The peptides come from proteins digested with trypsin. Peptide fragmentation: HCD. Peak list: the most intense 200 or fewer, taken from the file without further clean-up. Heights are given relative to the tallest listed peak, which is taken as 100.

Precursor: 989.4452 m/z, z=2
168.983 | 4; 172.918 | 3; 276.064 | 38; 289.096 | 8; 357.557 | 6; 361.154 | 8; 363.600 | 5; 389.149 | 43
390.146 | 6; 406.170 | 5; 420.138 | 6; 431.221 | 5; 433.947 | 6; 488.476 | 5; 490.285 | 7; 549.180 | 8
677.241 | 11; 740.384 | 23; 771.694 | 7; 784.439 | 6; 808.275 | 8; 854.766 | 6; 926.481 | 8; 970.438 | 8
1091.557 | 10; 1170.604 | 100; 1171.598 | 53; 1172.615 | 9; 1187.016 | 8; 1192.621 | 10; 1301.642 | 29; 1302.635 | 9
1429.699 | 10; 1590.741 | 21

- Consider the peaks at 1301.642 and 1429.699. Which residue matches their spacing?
  Gap of 128.057 observed, consistent with residue mass 128.059 for glutamine (Q).

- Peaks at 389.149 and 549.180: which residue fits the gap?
  The distance between the peaks is 160.031, which fits the residue mass of cysteine (C) with carbamidomethylation, 160.031.

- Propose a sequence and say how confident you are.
  C(+57.02)DIC(+57.02)QMPFSVYSTLEK
Match confidence: 0.99

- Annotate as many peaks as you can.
  y4 490.285 | y6 740.384 | y8 926.481 | y10 1170.604 | y11 1301.642 | y12 1429.699 | b2 276.064 | b3 389.149 | b4 549.180 | b5 677.241 | b6 808.275 | a3 361.154 | internal C(+57.02)Q 289.096 | internal C(+57.02)QM 420.138 | y10 iso1 1171.598 | y11 iso1 1302.635

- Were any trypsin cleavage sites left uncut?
  It has none.

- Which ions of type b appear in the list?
  b2, b3, b4, b5 and b6.

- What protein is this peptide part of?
  B-cell lymphoma/leukemia 11B (BCL11B, Q9C0K0), residues 856 to 871.